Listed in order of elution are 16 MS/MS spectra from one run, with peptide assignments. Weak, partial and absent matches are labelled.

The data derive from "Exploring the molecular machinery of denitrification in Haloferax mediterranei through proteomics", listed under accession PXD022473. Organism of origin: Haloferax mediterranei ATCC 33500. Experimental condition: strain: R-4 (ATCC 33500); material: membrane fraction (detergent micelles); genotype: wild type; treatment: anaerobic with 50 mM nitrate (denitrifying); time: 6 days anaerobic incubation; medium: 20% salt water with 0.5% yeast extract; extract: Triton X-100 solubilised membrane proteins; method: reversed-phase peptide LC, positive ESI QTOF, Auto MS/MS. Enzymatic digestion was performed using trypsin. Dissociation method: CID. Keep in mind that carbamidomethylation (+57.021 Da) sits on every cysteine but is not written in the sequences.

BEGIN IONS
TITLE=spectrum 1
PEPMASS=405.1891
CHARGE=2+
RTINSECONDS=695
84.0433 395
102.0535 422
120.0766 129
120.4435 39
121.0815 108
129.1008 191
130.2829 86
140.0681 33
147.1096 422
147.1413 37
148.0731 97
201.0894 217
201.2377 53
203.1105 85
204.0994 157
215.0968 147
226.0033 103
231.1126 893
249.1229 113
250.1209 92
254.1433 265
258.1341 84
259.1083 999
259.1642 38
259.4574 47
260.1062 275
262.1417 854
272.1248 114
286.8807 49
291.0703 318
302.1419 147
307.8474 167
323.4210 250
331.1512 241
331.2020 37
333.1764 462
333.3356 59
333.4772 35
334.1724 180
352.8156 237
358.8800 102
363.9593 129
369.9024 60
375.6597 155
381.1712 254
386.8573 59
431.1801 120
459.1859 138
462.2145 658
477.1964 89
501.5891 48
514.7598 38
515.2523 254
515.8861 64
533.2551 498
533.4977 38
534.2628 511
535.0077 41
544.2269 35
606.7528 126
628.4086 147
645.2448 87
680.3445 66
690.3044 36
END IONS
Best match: EFAEADK (75%); else something else (25%)
Peaks accounted for: 84.0433: immonium E-H2O, 102.0535: a1, 129.1008: y1-H2O, 249.1229: a2, 259.1083: b2-H2O, 262.1417: y2, 272.1248: int AEA, 333.1764: y3, 459.1859: b4-H2O, 462.2145: y4, 477.1964: b4, 533.2551: y5, 645.2448: b6-H2O

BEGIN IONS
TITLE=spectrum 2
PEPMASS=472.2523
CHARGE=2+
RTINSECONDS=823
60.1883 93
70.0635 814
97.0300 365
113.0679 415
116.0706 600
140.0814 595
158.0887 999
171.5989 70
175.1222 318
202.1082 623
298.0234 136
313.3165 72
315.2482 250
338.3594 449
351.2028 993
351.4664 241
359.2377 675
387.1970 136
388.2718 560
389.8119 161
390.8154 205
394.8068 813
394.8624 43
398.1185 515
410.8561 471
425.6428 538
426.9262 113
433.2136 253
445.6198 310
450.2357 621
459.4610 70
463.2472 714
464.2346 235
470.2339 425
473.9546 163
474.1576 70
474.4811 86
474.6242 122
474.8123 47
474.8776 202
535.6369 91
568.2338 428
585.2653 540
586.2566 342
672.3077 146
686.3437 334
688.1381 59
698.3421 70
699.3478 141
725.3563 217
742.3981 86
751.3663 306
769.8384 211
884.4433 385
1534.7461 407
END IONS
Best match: RTPDDLAR (85%); else something else (15%)
Elemental formula: C38H66N14O14
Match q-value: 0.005
Peaks accounted for: 70.0635: immonium P, 359.2377: y3, 463.2472: p-H2O 2+, 470.2339: b4, 568.2338: b5-NH3, 585.2653: b5, 686.3437: y6, 698.3421: b6, 751.3663: b7-H2O

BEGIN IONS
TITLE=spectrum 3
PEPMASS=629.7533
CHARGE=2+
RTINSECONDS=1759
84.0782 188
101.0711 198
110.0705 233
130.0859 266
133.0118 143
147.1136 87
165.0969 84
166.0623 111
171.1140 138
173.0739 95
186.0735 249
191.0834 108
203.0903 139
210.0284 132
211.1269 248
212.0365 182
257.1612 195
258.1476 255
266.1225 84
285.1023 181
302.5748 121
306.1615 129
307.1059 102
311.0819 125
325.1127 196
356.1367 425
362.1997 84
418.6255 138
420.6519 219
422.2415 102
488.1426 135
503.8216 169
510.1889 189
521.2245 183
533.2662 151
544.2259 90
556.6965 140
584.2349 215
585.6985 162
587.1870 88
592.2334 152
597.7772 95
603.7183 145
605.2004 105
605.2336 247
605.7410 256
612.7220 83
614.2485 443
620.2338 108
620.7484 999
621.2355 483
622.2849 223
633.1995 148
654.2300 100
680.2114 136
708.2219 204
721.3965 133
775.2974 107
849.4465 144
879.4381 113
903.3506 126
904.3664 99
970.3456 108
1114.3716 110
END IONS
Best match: no peptide assigned

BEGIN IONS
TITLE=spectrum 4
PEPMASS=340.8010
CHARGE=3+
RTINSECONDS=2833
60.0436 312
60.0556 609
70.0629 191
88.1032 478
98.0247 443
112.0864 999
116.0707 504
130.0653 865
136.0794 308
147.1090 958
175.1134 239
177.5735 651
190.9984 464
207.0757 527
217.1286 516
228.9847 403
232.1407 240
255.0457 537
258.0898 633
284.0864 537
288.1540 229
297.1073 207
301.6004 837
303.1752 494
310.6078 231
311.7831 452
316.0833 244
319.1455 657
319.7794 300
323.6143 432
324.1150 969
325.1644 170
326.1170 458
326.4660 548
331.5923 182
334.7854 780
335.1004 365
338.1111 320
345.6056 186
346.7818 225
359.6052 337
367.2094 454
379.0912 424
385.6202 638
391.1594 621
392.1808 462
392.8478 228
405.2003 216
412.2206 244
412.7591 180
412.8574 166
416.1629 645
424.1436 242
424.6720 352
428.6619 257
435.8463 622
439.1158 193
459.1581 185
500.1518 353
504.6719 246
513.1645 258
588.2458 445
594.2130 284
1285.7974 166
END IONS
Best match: not identified

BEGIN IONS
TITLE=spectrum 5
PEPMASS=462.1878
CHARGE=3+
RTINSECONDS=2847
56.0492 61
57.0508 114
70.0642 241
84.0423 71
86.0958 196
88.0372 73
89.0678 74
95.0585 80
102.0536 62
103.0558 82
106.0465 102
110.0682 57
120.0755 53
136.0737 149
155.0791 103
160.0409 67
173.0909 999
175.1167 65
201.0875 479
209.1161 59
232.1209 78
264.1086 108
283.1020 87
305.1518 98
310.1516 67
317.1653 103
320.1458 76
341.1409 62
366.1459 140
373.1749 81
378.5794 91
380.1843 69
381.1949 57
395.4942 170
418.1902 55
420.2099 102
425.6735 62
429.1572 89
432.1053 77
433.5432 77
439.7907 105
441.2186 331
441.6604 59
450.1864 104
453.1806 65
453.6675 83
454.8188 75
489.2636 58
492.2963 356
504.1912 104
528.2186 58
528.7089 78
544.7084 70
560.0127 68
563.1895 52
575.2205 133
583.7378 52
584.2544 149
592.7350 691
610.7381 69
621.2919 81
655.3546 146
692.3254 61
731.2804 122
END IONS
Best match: unknown

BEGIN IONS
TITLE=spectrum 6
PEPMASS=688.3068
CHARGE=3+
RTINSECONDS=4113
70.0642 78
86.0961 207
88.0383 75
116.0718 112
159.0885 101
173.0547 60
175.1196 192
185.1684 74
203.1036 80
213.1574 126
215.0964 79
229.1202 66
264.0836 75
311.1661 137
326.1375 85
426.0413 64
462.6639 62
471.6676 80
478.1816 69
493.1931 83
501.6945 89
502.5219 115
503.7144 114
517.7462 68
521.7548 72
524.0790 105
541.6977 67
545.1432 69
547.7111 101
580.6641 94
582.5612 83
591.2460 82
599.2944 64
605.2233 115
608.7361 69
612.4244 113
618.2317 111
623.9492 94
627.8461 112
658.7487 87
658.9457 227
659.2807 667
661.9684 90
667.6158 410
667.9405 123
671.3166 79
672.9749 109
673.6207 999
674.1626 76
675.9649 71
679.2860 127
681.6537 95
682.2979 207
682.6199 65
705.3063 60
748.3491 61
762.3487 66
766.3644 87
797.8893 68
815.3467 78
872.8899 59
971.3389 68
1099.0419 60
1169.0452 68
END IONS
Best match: no confident match

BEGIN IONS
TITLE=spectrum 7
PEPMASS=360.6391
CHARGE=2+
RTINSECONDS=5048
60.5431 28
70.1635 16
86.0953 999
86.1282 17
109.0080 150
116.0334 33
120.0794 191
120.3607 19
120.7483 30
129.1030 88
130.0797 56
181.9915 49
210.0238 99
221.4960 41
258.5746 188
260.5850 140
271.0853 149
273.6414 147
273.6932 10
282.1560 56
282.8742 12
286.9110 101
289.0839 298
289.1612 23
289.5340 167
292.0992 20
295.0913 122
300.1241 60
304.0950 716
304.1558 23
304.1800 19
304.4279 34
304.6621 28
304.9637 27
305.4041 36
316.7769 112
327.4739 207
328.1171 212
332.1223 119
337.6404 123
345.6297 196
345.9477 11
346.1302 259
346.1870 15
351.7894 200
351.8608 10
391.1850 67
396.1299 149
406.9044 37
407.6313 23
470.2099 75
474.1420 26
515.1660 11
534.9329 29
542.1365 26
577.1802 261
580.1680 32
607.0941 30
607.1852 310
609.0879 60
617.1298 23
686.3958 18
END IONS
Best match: no confident match

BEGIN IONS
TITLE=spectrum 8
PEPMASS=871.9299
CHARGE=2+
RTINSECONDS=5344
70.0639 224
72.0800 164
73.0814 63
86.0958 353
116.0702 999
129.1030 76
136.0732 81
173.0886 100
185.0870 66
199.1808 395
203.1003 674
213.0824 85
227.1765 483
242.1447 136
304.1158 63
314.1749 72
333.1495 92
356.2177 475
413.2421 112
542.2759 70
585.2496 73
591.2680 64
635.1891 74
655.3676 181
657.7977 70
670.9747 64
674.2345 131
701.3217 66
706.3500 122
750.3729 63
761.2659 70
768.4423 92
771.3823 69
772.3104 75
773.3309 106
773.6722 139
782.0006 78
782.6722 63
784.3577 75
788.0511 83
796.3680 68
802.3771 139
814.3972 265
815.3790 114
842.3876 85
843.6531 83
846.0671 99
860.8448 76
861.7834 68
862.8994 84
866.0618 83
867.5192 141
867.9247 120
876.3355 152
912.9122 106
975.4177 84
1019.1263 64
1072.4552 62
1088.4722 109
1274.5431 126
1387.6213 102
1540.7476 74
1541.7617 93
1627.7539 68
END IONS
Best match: none found

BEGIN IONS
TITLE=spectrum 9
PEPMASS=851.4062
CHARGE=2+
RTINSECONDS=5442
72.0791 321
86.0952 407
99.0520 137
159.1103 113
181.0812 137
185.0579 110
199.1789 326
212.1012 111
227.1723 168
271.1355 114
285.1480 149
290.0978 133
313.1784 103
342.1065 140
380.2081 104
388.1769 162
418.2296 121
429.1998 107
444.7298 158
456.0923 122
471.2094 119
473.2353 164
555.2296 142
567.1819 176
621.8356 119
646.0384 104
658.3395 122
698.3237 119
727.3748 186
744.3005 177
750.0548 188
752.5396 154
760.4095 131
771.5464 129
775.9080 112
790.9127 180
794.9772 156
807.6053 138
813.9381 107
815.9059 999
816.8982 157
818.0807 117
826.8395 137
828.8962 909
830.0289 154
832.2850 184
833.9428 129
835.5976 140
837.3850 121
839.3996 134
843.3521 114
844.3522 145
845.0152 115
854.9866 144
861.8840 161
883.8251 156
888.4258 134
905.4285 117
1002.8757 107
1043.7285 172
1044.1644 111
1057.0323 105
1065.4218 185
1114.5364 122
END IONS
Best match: unidentified

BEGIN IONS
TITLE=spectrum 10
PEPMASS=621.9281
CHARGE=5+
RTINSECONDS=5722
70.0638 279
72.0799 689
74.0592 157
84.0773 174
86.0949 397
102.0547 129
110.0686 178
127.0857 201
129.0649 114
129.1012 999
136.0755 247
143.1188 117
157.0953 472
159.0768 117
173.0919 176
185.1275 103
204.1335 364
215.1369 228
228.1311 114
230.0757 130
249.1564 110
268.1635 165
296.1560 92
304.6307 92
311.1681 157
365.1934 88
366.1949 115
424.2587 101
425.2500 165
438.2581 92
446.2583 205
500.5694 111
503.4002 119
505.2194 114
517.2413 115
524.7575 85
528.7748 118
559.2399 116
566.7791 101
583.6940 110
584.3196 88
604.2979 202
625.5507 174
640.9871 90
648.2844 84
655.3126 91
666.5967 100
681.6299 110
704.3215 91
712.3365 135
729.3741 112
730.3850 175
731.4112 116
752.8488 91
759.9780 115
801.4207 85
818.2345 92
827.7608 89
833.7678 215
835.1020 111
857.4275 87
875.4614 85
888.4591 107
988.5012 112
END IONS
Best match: not identified

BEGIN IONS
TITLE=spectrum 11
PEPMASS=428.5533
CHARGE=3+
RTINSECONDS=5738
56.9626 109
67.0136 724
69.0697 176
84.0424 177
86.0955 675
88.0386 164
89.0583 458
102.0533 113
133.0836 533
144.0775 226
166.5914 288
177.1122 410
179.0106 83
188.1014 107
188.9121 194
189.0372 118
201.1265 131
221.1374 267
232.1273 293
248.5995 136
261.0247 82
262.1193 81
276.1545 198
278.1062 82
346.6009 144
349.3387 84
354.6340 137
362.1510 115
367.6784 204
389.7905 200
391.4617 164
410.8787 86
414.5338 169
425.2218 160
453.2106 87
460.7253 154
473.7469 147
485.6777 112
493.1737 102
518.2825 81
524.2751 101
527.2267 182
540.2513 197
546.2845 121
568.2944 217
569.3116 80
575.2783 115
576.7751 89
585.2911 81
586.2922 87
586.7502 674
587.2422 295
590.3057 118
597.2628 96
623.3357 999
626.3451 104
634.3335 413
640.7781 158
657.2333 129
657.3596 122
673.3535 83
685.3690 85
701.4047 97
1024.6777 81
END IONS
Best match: no reliable match

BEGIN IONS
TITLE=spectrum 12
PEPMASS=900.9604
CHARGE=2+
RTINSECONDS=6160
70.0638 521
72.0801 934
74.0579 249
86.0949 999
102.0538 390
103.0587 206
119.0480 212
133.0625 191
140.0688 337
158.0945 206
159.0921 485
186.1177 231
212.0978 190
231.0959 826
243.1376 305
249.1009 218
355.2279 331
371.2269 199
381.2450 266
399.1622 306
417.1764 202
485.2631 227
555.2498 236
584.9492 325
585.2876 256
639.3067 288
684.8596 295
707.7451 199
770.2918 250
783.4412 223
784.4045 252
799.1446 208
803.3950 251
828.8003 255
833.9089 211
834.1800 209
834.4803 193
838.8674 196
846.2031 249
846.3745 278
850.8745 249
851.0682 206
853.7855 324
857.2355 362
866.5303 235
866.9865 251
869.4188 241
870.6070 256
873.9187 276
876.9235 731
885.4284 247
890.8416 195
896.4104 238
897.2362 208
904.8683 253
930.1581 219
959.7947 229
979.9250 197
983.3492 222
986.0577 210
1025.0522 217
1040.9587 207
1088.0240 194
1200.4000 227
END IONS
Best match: no reliable match

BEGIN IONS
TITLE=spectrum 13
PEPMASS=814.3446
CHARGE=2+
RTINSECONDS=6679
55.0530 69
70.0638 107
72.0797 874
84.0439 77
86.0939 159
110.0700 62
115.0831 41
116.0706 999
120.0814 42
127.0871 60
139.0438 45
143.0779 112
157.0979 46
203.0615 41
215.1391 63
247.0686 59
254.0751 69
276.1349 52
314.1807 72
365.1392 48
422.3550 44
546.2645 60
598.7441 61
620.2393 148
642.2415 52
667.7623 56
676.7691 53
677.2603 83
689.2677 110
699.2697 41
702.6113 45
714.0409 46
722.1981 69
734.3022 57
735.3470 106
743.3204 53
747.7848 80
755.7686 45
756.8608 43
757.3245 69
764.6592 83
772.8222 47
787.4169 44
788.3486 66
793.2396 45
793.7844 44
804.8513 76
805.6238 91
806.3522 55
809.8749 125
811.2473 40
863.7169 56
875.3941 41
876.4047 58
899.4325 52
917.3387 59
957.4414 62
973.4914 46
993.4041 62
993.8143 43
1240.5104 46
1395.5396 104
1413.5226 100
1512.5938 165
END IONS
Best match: unknown

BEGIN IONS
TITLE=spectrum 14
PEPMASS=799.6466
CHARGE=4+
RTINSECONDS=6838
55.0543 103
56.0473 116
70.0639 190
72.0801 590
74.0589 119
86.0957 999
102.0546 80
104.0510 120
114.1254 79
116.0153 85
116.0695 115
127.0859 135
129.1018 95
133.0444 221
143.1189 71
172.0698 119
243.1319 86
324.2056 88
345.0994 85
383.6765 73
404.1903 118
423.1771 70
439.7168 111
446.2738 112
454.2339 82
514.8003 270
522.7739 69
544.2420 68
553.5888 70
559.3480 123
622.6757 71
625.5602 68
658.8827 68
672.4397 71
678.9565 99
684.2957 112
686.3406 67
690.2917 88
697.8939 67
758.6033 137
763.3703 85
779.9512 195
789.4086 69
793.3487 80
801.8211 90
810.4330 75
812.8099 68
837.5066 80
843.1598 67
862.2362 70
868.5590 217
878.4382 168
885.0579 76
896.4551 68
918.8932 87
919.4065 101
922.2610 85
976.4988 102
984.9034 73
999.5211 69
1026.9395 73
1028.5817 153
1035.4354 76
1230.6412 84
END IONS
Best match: DIDGPHFHTFFFTNCMTVCPVLISALR (90%)
Elemental formula: C145H215N37O39S3
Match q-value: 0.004
Peaks accounted for: 70.0639: immonium P, 72.0801: immonium V, 74.0589: immonium T, 86.0957: immonium L/I, 104.0510: immonium M, 133.0444: immonium C(cam), 446.2738: y4, 514.8003: y9 2+, 559.3480: y5, 672.4397: y6, 690.2917: b17 3+, 868.5590: y8, 918.8932: b15 2+, 919.4065: b8, 1028.5817: y9

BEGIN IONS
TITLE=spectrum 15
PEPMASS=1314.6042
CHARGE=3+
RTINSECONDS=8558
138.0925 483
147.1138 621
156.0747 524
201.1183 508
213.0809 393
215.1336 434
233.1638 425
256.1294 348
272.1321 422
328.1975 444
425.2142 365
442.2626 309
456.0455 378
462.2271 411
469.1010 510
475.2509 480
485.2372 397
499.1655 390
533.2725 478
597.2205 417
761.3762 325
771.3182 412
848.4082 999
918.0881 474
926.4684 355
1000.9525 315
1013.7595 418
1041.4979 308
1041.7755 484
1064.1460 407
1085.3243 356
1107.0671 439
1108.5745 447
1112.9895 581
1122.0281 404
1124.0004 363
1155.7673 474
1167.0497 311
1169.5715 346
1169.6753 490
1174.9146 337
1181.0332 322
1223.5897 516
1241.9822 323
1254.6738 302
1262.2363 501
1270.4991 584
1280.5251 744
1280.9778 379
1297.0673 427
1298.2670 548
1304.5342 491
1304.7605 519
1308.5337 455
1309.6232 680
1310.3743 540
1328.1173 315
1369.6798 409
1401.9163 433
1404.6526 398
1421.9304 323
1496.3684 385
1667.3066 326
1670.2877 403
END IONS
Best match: AAAAAEADAAIDLFDSWAADESNDEVVDLFSDLADTAR (60%); else something else (40%)
Peaks accounted for: 462.2271: y4, 485.2372: b6, 533.2725: y5, 761.3762: y7, 848.4082: y8, 926.4684: b11, 1041.4979: b12, 1108.5745: y10, 1223.5897: y11

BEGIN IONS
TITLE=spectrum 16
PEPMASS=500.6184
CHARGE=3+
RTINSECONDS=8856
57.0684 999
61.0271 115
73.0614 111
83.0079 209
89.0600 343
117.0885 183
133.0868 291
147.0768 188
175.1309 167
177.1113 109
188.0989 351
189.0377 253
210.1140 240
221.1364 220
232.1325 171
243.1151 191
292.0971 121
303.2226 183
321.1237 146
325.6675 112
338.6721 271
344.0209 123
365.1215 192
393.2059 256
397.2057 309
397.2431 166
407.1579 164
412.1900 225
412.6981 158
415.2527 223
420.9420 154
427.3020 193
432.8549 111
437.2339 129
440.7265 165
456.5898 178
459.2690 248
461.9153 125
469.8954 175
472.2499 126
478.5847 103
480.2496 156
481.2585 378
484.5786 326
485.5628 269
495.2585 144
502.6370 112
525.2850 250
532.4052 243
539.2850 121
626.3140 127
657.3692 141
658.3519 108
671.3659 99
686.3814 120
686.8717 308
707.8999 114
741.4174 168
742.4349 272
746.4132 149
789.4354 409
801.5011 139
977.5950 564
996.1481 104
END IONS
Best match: no reliable match